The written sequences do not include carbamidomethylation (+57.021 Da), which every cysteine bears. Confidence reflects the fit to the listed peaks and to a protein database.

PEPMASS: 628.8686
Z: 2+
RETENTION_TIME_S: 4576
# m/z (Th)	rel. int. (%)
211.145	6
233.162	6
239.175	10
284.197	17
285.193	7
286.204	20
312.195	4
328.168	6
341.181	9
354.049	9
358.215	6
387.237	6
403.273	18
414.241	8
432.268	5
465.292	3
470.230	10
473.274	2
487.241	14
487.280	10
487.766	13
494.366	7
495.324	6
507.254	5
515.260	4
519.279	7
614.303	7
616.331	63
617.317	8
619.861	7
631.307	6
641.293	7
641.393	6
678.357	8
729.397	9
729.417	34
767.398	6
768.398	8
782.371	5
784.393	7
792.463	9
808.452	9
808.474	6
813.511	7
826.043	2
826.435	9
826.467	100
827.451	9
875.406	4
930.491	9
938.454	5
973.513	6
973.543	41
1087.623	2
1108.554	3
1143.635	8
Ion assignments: 519.279: y(5) | 616.331: y(6) +P | 729.417: y(7) +L | 826.467: y(8) +P | 973.543: y(9) +F | 487.280: y(9) 2+ | 1143.635: y(11) +GI | 284.197: b(3) +LGI | 641.393: b(6) +FPL | 808.452: y(8)-H2O | 619.861: p-H2O 2+ | 211.145: PL internal | 341.181: PGVS internal | 358.215: IFP internal
Assignment: LGIFPLPGVSEK (very strong)
PTMs: none
Calculated mass: 1255.7176 Da
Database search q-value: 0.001
Precursor neutral mass: 1255.723 Da
Residues whose order the peaks leave open: G2-I3, G8-K12

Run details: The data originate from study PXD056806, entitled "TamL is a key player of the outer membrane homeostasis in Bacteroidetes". Source organism: Flavobacterium johnsoniae. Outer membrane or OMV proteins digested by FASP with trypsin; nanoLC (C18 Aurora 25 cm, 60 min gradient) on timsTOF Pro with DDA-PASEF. Conditions of this sample: medium: CYE medium. The enzyme used for digestion was trypsin. The instrument used was timsTOF Pro.